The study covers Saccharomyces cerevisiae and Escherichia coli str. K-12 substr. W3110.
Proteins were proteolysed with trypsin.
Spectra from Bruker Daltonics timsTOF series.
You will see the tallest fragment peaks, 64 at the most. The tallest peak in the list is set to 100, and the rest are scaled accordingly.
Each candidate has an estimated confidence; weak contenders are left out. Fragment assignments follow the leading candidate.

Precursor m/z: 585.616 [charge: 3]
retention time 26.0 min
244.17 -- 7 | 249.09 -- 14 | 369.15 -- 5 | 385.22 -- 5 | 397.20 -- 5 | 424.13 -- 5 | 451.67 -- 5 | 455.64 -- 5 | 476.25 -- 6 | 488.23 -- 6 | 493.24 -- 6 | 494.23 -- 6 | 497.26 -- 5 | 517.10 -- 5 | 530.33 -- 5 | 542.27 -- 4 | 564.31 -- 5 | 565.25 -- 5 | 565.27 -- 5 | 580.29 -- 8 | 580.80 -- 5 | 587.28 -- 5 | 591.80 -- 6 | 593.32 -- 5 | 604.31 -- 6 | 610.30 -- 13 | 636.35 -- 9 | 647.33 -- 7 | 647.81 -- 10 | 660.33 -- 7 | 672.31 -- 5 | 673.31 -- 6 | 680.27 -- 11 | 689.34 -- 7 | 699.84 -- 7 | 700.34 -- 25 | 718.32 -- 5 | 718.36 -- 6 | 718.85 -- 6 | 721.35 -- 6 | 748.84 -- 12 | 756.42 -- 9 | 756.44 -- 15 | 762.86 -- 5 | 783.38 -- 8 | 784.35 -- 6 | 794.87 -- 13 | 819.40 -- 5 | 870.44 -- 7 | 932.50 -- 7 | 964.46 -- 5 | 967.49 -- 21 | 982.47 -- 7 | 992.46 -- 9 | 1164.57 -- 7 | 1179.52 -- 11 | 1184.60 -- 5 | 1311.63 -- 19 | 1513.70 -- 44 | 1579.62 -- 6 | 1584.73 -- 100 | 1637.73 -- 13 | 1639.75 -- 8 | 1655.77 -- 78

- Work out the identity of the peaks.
  493.24: y4+, 591.80: y10++, 647.81: y11-NH3++, 699.84: y12++, 748.84: y13-NH3++, 784.35: y14-NH3++, 964.46: y8-H2O+, 982.47: y8+, 1164.57: y10-H2O+, 1311.63: y11+, 1513.70: y13+, 1584.73: y14+, 1655.77: y15+

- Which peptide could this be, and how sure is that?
  VAADSETVDRAFSQMK
How sure: almost certain, 99%
Next best: none